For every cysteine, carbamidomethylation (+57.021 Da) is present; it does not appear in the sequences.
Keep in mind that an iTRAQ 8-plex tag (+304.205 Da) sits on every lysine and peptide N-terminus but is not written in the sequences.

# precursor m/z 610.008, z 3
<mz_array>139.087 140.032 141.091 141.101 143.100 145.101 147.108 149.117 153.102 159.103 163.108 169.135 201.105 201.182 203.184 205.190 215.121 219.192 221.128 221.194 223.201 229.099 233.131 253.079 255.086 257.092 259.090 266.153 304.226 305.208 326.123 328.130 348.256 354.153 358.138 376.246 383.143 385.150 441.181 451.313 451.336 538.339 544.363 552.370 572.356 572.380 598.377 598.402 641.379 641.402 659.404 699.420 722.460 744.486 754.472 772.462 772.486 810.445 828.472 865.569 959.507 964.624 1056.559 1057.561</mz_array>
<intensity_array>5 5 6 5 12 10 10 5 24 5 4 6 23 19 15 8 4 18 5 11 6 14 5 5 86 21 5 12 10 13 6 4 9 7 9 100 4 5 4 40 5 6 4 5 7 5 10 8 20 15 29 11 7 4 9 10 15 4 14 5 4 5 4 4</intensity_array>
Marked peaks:
451.313 y1
598.377 y2
699.420 y3
828.472 y4
959.507 y5
1056.559 y6
376.246 b1
572.380 b3
659.404 b4
772.486 b5
810.445 y4-H2O
641.402 b4-H2O
754.472 b5-H2O
348.256 a1
544.363 a3
744.486 a5
358.138 internal-PME
305.208 whole tag
1057.561 y6 iso1
Best match: APVSLPMETFK
Certainty: 99%
Close rivals: nothing close
Formula: C70[13C]14H138N18[15N]2O22S | Monoisotopic mass: 1827.0426 Da | Intensity explained: 39% | Cleavages seen: 9 of 10 | Order taken from the database: P2-V3

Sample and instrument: Sample source (organism): Arachis hypogaea. The sample: run type: fraction series; material: shell; extract: high-pH reversed-phase peptide fraction; itraq channels: mixed treatment conditions. Peptides were produced with trypsin as the protease. Mass spectrometer used: TripleTOF 5600.